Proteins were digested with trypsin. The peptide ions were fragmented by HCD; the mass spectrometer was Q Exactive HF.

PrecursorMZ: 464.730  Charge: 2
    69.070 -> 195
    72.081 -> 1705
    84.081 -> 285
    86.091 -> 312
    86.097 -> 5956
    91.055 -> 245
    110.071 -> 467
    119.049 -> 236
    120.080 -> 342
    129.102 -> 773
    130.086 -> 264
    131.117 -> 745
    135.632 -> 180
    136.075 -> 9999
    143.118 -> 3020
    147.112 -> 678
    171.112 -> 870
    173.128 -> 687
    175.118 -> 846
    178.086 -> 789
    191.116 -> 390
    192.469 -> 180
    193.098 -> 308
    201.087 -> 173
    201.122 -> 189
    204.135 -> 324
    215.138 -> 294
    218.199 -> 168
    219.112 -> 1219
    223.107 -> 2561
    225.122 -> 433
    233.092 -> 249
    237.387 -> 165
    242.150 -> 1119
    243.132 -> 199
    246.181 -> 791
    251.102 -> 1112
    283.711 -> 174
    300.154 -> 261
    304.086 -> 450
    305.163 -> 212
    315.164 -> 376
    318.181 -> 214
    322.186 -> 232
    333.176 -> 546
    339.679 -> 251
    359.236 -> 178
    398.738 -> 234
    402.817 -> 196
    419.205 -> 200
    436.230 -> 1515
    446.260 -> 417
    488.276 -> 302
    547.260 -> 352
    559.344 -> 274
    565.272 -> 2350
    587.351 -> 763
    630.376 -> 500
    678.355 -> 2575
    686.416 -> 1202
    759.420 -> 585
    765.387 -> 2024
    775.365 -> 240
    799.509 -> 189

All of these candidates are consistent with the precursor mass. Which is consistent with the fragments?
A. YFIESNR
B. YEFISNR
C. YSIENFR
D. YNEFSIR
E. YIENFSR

C, sequence YSIENFR. Tally of matched b and y ions: 2 for A, 2 for B, 8 for C, 2 for D and 2 for E.

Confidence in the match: almost certain, 99%
Fragment assignments: 136.08 Imm-Y; 86.10 Imm-L/I; 678.36 y5; 223.11 a2; 565.27 y4; 765.39 y6; 436.23 y3; 251.10 b2; 175.12 y1; 173.13 int. SI-CO; 225.12 int. IE-H2O; 547.26 y4-H2O; 120.08 Imm-F; 215.14 int. IE-CO; 339.68 y5²⁺; 233.09 b2-H2O; 322.19 y2; 305.16 y2-NH3; 419.21 y3-NH3; 243.13 int. IE; 201.12 int. SI
Looks chimeric with: AVEALLEGK (2+), giving 147.11 y1; 171.11 b2; 204.14 y2; 300.15 b3; 333.18 y3; 446.26 y4; 559.34 y5; 630.38 y6; 759.42 y7